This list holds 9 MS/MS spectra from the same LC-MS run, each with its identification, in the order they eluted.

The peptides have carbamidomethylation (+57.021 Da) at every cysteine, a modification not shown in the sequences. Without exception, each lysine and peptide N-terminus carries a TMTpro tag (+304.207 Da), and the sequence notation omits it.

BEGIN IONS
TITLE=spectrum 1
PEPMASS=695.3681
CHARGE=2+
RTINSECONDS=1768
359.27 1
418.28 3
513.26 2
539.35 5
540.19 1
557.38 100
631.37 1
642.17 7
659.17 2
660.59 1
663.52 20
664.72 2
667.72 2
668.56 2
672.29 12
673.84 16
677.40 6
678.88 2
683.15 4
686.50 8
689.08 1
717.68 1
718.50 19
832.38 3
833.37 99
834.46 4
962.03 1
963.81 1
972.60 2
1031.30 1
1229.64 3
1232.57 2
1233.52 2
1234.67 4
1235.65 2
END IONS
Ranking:
1) LGQDDPTPSR (very likely, 90%)
Mass error: -0.3 ppm | Intensity explained: 74% | Order not shown by the fragments: G2-D4, P6-T7, P8-R10
Peak assignments:
* 359.27 = y3
* 418.28 = b1
* 539.35 = y5-H2O
* 540.19 = y5-H2O 13C
* 557.38 = y5
* 672.29 = y6
* 686.50 = p-H2O²⁺
* 718.50 = b4
* 833.37 = b5
* 834.46 = b5 13C
* 972.60 = y9

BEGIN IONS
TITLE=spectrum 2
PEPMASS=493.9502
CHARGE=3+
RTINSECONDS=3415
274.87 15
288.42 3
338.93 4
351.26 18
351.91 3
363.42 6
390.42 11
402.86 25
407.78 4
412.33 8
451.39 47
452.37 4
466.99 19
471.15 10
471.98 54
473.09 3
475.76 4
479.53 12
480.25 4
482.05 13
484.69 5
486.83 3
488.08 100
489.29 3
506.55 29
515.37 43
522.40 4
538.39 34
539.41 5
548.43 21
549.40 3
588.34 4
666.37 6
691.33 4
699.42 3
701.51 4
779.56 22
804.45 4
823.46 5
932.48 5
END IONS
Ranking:
1) TMEIYSK (near certain, 99%)
Mass error: -0.8 ppm | Intensity explained: 66% | Order not shown by the fragments: T1-E3
Peak assignments:
* 351.26 = y3²⁺
* 390.42 = b4²⁺
* 407.78 = y4²⁺
* 451.39 = y1
* 452.37 = y1 13C
* 471.98 = b5²⁺
* 488.08 = p-H2O³⁺
* 506.55 = b6-H2O²⁺
* 515.37 = b6²⁺
* 538.39 = y2
* 539.41 = y2 13C
* 666.37 = b3
* 701.51 = y3
* 779.56 = b4

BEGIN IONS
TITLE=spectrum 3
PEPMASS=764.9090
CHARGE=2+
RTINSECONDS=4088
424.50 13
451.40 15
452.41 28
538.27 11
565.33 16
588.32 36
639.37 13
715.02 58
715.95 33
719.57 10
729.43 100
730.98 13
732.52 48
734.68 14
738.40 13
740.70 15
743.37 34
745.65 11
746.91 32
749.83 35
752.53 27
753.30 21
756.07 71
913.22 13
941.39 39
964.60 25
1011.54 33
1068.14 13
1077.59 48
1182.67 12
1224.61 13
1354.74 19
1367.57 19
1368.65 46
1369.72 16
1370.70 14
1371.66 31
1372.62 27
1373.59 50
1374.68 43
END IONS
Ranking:
1) FLCSELQATR (near certain, 99%)
Mass error: -0.4 ppm | Intensity explained: 27% | Order not shown by the fragments: C3-E5, L6-Q7, A8-T9
Peak assignments:
* 424.50 = a1
* 452.41 = b1
* 565.33 = b2
* 588.32 = y5
* 756.07 = p-H2O²⁺
* 941.39 = b5
* 964.60 = y8
* 1077.59 = y9
* 1182.67 = b7
* 1354.74 = b9

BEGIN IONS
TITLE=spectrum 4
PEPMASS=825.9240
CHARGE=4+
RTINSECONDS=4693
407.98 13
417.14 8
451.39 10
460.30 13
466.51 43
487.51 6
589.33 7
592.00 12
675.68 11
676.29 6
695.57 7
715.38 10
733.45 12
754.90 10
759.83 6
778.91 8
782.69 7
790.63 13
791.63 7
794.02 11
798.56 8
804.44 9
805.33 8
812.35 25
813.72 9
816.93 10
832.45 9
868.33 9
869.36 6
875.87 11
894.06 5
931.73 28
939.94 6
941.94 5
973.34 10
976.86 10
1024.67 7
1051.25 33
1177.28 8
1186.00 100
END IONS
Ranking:
1) TPETVVPTAPELQASASTDQPVTSEPTSR (very likely, 90%)
Mass error: -0.7 ppm | Intensity explained: 54% | Order not shown by the fragments: T1-T4, P7-A9, P10-Q20, P21-T23, P26-R29
Peak assignments:
* 460.30 = y4
* 466.51 = b6²⁺
* 487.51 = y9²⁺
* 589.33 = y5
* 676.29 = y6
* 715.38 = b4-H2O
* 733.45 = b4
* 804.44 = a5
* 832.45 = b5
* 931.73 = b6
* 973.34 = y9
* 1051.25 = y20²⁺
* 1186.00 = y23²⁺

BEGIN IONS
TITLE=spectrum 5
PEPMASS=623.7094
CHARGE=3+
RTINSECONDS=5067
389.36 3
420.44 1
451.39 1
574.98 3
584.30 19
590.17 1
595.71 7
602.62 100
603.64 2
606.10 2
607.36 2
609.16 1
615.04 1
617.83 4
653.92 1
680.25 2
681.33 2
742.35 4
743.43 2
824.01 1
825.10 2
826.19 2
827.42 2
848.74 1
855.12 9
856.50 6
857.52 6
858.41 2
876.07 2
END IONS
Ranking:
1) LM(ox)DLLGEGLKR (very likely, 90%)
Mass error: +0.7 ppm | Intensity explained: 8% | Order not shown by the fragments: L1-D3, L4-E7, G8-R11
Peak assignments:
* 389.36 = y4²⁺
* 595.71 = y8²⁺
* 617.83 = p-H2O³⁺
* 680.25 = b3

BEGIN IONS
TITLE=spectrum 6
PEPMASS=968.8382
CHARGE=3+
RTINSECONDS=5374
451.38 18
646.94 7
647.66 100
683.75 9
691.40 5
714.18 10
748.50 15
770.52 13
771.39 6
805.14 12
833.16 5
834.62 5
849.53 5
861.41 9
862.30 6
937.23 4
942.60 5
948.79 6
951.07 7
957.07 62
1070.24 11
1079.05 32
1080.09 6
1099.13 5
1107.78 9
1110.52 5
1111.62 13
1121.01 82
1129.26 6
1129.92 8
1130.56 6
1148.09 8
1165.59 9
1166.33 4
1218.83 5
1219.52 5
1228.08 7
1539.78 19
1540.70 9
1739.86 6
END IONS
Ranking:
1) EVATEEFNSDISLSDNTTPVK (very likely, 90%)
Mass error: +1.1 ppm | Intensity explained: 68% | Order not shown by the fragments: E1-E5, E6-F7, N8-D10, S12-L13, S14-N16, P19-V20
Peak assignments:
* 451.38 = y1
* 647.66 = y3
* 683.75 = y10²⁺
* 714.18 = b10²⁺
* 748.50 = y4
* 770.52 = b11²⁺
* 805.14 = b12-H2O²⁺
* 834.62 = b5
* 849.53 = y5
* 861.41 = b13-H2O²⁺
* 1070.24 = b17-H2O²⁺
* 1079.05 = b17²⁺
* 1110.52 = b7
* 1121.01 = b18-H2O²⁺
* 1129.92 = b18²⁺
* 1165.59 = y8
* 1218.83 = b20-H2O²⁺
* 1539.78 = b11
* 1540.70 = b11 13C
* 1739.86 = b13

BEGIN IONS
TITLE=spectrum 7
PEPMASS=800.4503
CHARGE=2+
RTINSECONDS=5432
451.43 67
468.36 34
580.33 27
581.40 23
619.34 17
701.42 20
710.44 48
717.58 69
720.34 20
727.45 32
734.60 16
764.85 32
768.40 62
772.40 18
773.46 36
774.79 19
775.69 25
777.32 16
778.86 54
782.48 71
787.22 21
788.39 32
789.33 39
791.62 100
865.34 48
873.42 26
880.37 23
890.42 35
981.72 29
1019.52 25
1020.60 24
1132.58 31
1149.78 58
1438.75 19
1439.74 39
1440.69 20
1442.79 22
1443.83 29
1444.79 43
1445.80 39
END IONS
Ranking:
1) YLEYFEK (near certain, 99%)
Mass error: +1.2 ppm | Intensity explained: 32% | Order not shown by the fragments: none
Peak assignments:
* 451.43 = y1
* 468.36 = b1
* 580.33 = y2
* 581.40 = b2
* 710.44 = b3
* 727.45 = y3
* 791.62 = p-H2O²⁺
* 873.42 = b4
* 890.42 = y4
* 1019.52 = y5
* 1132.58 = y6

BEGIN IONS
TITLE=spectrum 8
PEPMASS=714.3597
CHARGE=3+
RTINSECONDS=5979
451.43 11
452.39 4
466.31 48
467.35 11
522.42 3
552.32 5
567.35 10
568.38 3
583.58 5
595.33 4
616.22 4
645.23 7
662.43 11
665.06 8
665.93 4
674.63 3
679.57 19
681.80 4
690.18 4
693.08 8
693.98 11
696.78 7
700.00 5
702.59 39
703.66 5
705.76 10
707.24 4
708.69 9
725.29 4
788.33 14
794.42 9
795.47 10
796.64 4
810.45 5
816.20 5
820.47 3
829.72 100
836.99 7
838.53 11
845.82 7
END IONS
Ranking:
1) DFGAVSWDFSGTTPPPR (very likely, 90%)
Mass error: +1.1 ppm | Intensity explained: 49% | Order not shown by the fragments: D1-V5, S6-S10, G11-T13, P14-R17
Peak assignments:
* 466.31 = y4
* 467.35 = y4 13C
* 567.35 = y5 or b2
* 725.29 = y7
* 788.33 = y15²⁺ or b12²⁺
* 794.42 = b5
* 795.47 = y8-NH3
* 796.64 = y8-NH3 13C
* 829.72 = b13-H2O²⁺
* 838.53 = b13²⁺

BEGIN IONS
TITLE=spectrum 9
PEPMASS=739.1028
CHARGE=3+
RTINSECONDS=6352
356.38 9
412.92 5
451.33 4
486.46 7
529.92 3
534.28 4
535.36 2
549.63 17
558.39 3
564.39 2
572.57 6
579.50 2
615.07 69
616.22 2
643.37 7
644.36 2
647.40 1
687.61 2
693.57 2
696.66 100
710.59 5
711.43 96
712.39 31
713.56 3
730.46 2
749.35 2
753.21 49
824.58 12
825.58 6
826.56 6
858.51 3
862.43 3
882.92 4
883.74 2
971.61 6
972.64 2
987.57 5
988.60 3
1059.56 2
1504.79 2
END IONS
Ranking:
1) GPLASQISGLYLPYK (near certain, 99%)
Mass error: -2.0 ppm | Intensity explained: 93% | Order not shown by the fragments: G1-L3, P13-Y14
Peak assignments:
* 356.38 = y3²⁺
* 412.92 = y4²⁺
* 451.33 = y1
* 486.46 = b7²⁺
* 529.92 = b8²⁺
* 549.63 = b9-H2O²⁺
* 558.39 = b9²⁺
* 572.57 = b3
* 615.07 = b10²⁺
* 643.37 = b4
* 644.36 = b4 13C
* 687.61 = b11-H2O²⁺
* 696.66 = b11²⁺
* 711.43 = y3
* 712.39 = y3 13C
* 730.46 = b5
* 753.21 = b12²⁺
* 824.58 = y4
* 825.58 = y4 13C
* 858.51 = b6
* 882.92 = b14²⁺
* 971.61 = b7
* 972.64 = b7 13C
* 987.57 = y5
* 988.60 = y5 13C
* 1504.79 = b12

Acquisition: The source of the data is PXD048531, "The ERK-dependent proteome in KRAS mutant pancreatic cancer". The sample material stems from Homo sapiens. Sample conditions: material: cultured cells; health: pancreatic ductal adenocarcinoma (KRAS mutant); extract: total peptides (global proteome); multiplexed conditions: SCH772984 1 uM vs vehicle (DMSO), 1 h and 24 h; fraction: 8. Digestion: trypsin. The fragmentation method was CID, and the measurements were made on Orbitrap Fusion Lumos. Expect fragment mass errors of up to 0.5 m/z.